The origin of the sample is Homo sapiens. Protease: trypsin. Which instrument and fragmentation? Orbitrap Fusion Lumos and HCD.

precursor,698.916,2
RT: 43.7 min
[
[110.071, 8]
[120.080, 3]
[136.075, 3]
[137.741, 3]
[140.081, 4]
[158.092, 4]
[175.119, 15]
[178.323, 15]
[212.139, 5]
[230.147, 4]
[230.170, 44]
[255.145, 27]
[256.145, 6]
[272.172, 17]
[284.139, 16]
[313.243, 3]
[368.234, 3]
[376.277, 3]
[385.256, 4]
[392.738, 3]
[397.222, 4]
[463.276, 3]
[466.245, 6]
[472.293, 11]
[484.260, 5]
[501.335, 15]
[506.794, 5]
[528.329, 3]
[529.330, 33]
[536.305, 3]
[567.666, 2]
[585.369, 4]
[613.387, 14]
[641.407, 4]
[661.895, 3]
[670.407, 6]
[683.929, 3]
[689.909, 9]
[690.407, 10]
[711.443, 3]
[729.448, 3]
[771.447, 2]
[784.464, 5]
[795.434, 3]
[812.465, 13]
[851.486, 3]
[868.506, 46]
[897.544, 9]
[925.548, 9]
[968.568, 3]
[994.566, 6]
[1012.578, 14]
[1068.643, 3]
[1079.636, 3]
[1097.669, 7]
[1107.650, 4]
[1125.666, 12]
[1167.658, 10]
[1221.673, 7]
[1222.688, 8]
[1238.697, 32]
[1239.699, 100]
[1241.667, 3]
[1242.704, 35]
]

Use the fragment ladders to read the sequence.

The precursor appears at m/z 698.916 with charge 2+; its neutral mass is 1395.817 Da.

The y series is read from the C-terminus and starts from water plus a proton (19.018):
y1 175.119: +156.101 = R
y2 272.172: +97.053 = P
y3 385.256: +113.084 = L/I
y4 472.293: +87.037 = S
y5 585.369: +113.076 = L/I
y6 771.447: +186.078 = W
y7 868.506: +97.059 = P
The last y ion falls 528.32 short of MH+, which corresponds to residues left unassigned

The b-ion series, read from the N-terminus, with a start of 1.007 (one proton):
b ion 529.330: +528.323 = residues left unassigned
b ion 812.465: +283.135 = a gap that may be P + W (this step gives no order)
b ion 925.548: +113.083 = L/I
b ion 1012.578: +87.030 = S
b ion 1125.666: +113.088 = L/I
Gap between the last b ion and the whole peptide (MH+, less water): 253.15 = a gap that may be P + R (this step gives no order)

The steps fix (528.323 Da)PWLSLPR, where a mass stands for residues that they leave open. L is written for L/I.

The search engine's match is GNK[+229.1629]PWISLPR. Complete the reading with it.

The gap of 528.323 is GNK[+229.1629], calculated 528.322.
Total: 1395.819 Da calculated, 1395.817 Da from the precursor.

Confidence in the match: high
Fragment assignments: 158.092 (y1-NH3) | 175.119 (y1) | 230.170 (tag ion) | 255.145 (y2-NH3) | 256.145 (PW-CO internal) | 272.172 (y2) | 284.139 (PW internal) | 368.234 (y3-NH3) | 385.256 (y3) | 397.222 (PWI internal) | 463.276 (b6(2+)) | 472.293 (y4) | 484.260 (PWIS internal) | 501.335 (a3) | 506.794 (b7(2+)) | 529.330 (b3) | 585.369 (y5) | 613.387 (y8(2+)) | 661.895 (y9-NH3(2+)) | 670.407 (y9(2+)) | 689.909 (precursor-H2O(2+)) | 690.407 (precursor-NH3(2+)) | 771.447 (y6) | 784.464 (a5) | 795.434 (b5-NH3) | 812.465 (b5) | 851.486 (y7-NH3) | 868.506 (y7) | 925.548 (b6) | 994.566 (b7-H2O) | 1012.578 (b7) | 1097.669 (a8) | 1107.650 (b8-H2O) | 1125.666 (b8)